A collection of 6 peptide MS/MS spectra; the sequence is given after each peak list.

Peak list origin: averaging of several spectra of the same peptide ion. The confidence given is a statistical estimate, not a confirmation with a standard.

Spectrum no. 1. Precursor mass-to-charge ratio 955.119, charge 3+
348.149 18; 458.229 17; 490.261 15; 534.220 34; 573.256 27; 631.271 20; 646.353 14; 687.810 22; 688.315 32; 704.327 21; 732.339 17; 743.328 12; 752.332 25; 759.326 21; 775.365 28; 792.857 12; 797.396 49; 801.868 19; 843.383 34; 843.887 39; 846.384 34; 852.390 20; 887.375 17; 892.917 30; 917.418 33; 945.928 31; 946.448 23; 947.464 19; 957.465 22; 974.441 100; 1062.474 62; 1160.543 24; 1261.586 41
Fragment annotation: 732.339 y7, 846.384 y8, 917.418 y9, 974.441 y10, 1160.543 y12, 1261.586 y13, 458.229 b4, 573.256 b5, 759.326 b7, 887.375 b9
Call: SIAWDGEGATC[Carbamidomethyl]LIEVTVSGANNEAEAAK (0.90)

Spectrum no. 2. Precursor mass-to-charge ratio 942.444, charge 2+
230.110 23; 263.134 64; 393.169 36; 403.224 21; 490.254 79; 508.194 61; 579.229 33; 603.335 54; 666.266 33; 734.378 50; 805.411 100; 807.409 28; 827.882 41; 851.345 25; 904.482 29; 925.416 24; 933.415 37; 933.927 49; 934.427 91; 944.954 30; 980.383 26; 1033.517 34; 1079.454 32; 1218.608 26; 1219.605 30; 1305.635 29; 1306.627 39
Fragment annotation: 403.224 y3, 490.254 y4, 603.335 y5, 734.378 y6, 805.411 y7, 904.482 y8, 1033.517 y9, 1218.608 y11, 1305.635 y12, 827.882 y15++, 230.110 b2, 393.169 b3, 508.194 b4, 579.229 b5, 666.266 b6, 851.345 b8, 980.383 b9, 1079.454 b10, 933.415 prec-H2O++, 933.927 prec-NH3++, 934.427 prec-NH3++ iso1, 1219.605 y11 iso1, 1306.627 y12 iso1
Call: TQYDASGQEVAMLSLDR (0.99)

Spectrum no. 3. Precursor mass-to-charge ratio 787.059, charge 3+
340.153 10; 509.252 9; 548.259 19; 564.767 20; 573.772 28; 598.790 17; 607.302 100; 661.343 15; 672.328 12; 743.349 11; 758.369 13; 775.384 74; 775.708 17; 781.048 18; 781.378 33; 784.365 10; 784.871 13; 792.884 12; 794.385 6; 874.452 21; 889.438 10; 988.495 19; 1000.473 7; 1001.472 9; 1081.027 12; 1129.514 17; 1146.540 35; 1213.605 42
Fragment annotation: 548.259 y5, 661.343 y6, 874.452 y8, 988.495 y9, 1213.605 y11, 607.302 y11++, 889.438 b8, 509.252 b9++, 1146.540 b10, 573.772 b10++, 743.349 b13++, 792.884 b14++, 598.790 y11-NH3++, 758.369 b7-NH3, 1000.473 b9-NH3, 1129.514 b10-NH3, 564.767 b10-H2O++, 784.365 b14-NH3++, 781.048 prec-H2O+++, 781.378 prec-NH3+++, 340.153 internal PQN, 784.871 b14-NH3++ iso1, 1001.472 b9-NH3 iso1
Call: QAPIHVENQEPQNVNLSENAK (0.90)

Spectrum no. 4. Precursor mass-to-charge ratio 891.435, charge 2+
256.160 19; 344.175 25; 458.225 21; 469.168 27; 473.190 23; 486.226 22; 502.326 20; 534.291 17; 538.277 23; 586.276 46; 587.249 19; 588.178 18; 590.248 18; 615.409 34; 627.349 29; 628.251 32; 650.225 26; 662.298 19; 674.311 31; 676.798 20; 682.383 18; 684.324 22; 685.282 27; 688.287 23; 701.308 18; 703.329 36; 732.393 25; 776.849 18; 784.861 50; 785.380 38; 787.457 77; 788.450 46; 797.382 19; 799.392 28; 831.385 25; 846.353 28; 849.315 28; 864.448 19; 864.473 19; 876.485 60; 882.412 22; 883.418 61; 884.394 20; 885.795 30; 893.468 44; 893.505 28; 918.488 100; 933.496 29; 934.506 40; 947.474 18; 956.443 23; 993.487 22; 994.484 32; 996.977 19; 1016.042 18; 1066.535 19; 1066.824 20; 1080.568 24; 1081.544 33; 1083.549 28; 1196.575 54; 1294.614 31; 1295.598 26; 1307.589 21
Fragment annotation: 502.326 y4, 615.409 y5, 787.457 y7, 918.488 y8, 1081.544 y9, 1196.575 y10, 344.175 b3, 458.225 b4, 586.276 b5, 701.308 b6, 1307.589 y11-NH3, 846.353 b7-H2O, 882.412 prec-H2O++, 788.450 y7 iso1
Call: TIENQDYMGDIEILK (0.99)

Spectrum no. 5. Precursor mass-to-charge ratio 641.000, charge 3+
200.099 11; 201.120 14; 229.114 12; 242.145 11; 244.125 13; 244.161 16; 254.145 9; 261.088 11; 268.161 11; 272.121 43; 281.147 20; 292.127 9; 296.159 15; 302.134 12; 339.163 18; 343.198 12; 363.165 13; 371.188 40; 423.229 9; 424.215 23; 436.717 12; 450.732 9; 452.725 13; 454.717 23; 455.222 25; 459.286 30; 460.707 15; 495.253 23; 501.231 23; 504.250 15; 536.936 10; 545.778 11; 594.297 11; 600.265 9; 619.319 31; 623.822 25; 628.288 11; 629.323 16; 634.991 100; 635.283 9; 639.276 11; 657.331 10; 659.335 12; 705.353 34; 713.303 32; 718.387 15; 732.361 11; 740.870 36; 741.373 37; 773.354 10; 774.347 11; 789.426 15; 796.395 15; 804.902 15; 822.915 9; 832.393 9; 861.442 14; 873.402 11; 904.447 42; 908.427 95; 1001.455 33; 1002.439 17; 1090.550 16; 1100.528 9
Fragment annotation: 459.286 y4, 619.319 y5, 718.387 y6, 789.426 y7, 904.447 y8, 452.725 y8++, 1090.550 y10, 545.778 y10++, 623.822 y12++, 705.353 y13++, 740.870 y14++, 804.902 y15++, 536.936 y15+++, 861.442 y16++, 200.099 b2, 732.361 b7, 796.395 y15-NH3++, 296.159 b3-NH3, 423.229 b4-H2O, 424.215 b4-NH3, 495.253 b5-NH3, 657.331 b6-H2O, 634.991 prec-H2O+++, 242.145 internal LQ, 244.125 internal GVS, 292.127 internal AYG, 302.134 internal SVD, 343.198 internal GVSV, 363.165 internal QAY, 741.373 y14++ iso1
Call: QALQAYGVSVDAVC[Carbamidomethyl]PSKK (0.99)

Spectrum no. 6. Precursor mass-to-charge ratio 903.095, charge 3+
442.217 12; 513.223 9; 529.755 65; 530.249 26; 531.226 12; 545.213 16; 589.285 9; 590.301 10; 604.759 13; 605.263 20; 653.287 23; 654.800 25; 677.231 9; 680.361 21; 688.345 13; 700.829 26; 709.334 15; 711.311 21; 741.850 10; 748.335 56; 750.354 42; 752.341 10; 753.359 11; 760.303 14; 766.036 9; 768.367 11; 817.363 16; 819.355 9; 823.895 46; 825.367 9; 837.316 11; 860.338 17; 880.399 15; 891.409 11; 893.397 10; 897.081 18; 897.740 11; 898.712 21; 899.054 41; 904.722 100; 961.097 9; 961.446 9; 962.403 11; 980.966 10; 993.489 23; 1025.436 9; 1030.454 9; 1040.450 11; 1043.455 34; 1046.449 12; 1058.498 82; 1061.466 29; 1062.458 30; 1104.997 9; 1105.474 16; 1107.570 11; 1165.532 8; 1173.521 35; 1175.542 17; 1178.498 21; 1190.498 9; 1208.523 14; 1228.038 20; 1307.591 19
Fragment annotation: 748.335 y6, 961.446 y8, 1058.498 y9, 529.755 y9++, 1173.521 y10, 700.829 y13++, 750.354 y14++, 823.895 y15++, 545.213 b6, 760.303 b8, 962.403 b10, 1061.466 b11, 1208.523 b12, 1307.591 b13, 741.850 y14-NH3++, 1043.455 b11-H2O, 1190.498 b12-H2O, 897.081 prec-H2O+++, 530.249 y9++ iso1, 1062.458 b11 iso1
Call: SDGGDLTNTTVFVGGLDPNVSEEDLR (0.90)

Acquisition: Material from Zea mays was analysed. Peptide fragmentation: CID.